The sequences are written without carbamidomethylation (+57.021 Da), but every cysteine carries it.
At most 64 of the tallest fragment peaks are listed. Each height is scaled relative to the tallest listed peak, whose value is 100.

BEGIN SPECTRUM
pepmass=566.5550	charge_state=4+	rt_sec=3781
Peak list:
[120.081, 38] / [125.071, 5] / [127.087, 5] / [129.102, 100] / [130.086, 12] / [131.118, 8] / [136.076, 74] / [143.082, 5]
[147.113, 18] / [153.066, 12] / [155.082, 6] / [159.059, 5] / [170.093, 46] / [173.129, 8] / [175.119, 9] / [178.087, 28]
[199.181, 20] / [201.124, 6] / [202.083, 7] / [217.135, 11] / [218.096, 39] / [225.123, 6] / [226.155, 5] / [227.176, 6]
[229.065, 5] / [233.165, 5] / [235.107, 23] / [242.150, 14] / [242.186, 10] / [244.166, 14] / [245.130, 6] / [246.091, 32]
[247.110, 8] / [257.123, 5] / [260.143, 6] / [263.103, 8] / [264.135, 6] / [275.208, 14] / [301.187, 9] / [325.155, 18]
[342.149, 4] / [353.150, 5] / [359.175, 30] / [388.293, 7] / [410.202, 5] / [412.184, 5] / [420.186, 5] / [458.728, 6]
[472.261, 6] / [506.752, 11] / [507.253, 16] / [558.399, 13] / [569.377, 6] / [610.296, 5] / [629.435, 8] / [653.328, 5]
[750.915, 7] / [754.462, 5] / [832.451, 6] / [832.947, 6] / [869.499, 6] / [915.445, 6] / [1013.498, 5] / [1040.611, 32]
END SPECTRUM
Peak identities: 147.113 is y1; 275.208 is y2; 388.293 is y3; 558.399 is y5; 629.435 is y6; 1040.611 is y10; 750.915 is y15²⁺; 832.451 is y16²⁺; 246.091 is b2; 359.175 is b3; 472.261 is b4; 129.102 is y1-H2O; 130.086 is y1-NH3; 229.065 is b2-NH3; 342.149 is b3-NH3; 218.096 is a2; 202.083 is internal-GGS; 242.150 is internal-AGL; 257.123 is internal-NAA; 412.184 is internal-PENA; 136.076 is Y immonium; 832.947 is y16²⁺ isotope
Peptide call: NMIIQYGGSMKPENAAGLLKK [secure]
Modified residues: none | Elemental formula: C99H167N27O29S2 | Theoretical neutral mass: 2262.1864 Da | Bonds covered: 11 of 20 | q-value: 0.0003 | Protein: Triosephosphate isomerase (tpiA, Q73NB9) | Location: 204-224 | Organism: Treponema denticola | Measured neutral mass: 2262.191 Da | Residues whose order the peaks leave open: N1-M2, G7-K11, P12-A15, G17-L18

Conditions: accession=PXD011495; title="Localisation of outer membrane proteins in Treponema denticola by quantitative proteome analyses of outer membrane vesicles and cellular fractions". The sample was sourced from Treponema denticola ATCC 35405. Sample details: strain: ATCC 35405. Proteins were subjected to digestion with trypsin. Instrument = Q Exactive; fragmentation = HCD.